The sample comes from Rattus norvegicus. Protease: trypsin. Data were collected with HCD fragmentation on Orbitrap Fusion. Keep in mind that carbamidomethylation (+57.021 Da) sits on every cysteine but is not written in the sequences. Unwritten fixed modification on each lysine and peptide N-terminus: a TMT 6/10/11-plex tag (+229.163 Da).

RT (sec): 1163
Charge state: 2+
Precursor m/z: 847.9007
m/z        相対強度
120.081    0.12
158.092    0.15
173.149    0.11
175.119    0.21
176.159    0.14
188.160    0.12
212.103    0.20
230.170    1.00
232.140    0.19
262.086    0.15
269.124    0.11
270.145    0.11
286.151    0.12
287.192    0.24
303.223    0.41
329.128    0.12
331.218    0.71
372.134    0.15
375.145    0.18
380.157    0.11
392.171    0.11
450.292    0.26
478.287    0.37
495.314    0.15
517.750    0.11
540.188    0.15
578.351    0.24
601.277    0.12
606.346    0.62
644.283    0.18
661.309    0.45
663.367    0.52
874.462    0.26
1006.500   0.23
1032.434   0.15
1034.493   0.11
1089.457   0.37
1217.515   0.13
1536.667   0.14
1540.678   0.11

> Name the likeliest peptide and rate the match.
TFQGPNCPATCGR
How sure: confident

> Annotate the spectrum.
Imm-F = 120.081, y(1)-NH3 = 158.092, y(1) = 175.119, internal-PN = 212.103, tag ion = 230.170, y(2) = 232.140, internal-TC = 262.086, internal-GPN = 269.124, internal-PAT = 270.145, a(1) = 303.223, internal-CPA = 329.128, b(1) = 331.218, internal-PNC = 372.134, y(3)-NH3 = 375.145, y(3) = 392.171, a(2) = 450.292, b(2) = 478.287, a(3) = 578.351, b(3) = 606.346, y(6)-NH3 = 644.283, y(6) = 661.309, b(4) = 663.367, b(6) = 874.462, a(7) = 1006.500, y(9) = 1032.434, b(7) = 1034.493, y(10) = 1089.457, y(11) = 1217.515

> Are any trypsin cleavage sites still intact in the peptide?
The peptide contains none.

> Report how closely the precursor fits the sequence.
With a calculated m/z of 847.9007, the error comes to +0.1 ppm.

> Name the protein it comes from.
Angio-associated, migratory cell protein (Aamp, G3V7V2), residues 211 to 223.

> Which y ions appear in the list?
y1, y2, y3, y6, y9, y10 and y11.